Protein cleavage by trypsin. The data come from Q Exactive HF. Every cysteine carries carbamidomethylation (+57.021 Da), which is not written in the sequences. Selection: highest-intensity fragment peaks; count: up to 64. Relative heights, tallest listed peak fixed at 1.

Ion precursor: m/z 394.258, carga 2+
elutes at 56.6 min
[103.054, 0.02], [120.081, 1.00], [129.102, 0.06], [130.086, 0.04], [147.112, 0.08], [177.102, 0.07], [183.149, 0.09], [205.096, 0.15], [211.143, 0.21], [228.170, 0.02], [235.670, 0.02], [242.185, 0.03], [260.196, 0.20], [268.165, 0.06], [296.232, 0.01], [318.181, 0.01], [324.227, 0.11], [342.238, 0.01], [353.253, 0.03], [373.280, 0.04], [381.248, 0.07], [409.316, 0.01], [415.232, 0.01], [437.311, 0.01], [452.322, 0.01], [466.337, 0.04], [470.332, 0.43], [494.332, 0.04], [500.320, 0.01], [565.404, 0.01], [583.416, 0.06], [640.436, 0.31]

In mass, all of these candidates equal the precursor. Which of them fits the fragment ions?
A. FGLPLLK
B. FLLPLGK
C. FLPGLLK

A, which is FGLPLLK. Compare the matched b and y ions: 10 for A, 2 for B and 5 for C.

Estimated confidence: high
Peak annotations: immonium F 120.081 | y1-H2O 129.102 | y1-NH3 130.086 | y1 147.112 | a2 177.102 | int(LP-CO) 183.149 | b2 205.096 | int(LP) 211.143 | y4++ 235.670 | y2-H2O 242.185 | y2 260.196 | int(GLP) 268.165 | b3 318.181 | int(LPL) 324.227 | y3 373.280 | int(GLPL) 381.248 | b4 415.232 | int(LPLL) 437.311 | y4-H2O 452.322 | y4 470.332 | y5 583.416 | y6 640.436